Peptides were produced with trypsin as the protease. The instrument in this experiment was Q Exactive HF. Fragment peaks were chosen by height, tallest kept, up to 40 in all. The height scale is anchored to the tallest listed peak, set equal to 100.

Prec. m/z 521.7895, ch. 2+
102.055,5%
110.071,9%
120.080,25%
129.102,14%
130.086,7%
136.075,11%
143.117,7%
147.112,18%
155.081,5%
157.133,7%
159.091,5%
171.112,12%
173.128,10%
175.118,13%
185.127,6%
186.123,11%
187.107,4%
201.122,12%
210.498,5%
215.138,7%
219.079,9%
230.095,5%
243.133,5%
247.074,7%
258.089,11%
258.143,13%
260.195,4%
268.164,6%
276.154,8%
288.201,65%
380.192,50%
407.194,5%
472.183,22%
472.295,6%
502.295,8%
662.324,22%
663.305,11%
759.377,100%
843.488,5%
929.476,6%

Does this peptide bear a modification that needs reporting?
Yes, the following: carbamidomethylation on C5.

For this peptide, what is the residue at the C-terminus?
Arginine (R)

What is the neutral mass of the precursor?
Evaluating 2 × (m/z − 1.00728) gives 1041.564 Da.

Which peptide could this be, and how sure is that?
1. LGIPC(cam)VDIR, probability 99%

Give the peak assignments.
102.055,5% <?>
110.071,9% <?>
120.080,25% <?>
129.102,14% <?>
130.086,7% <?>
136.075,11% <?>
143.117,7% <a2>
147.112,18% <?>
155.081,5% <?>
157.133,7% <?>
159.091,5% <?>
171.112,12% <b2>
173.128,10% <?>
175.118,13% <y1>
185.127,6% <?>
186.123,11% <?>
187.107,4% <?>
201.122,12% <?>
210.498,5% <?>
215.138,7% <?>
219.079,9% <?>
230.095,5% <internal PC(cam)-28>
243.133,5% <?>
247.074,7% <?>
258.089,11% <internal PC(cam)>
258.143,13% <?>
260.195,4% <?>
268.164,6% <internal GIP>
276.154,8% <?>
288.201,65% <y2>
380.192,50% <y6^2>
407.194,5% <?>
472.183,22% <internal PC(cam)VD>
472.295,6% <?>
502.295,8% <y4>
662.324,22% <y5>
663.305,11% <?>
759.377,100% <y6>
843.488,5% <?>
929.476,6% <y8>

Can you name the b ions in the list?
b2.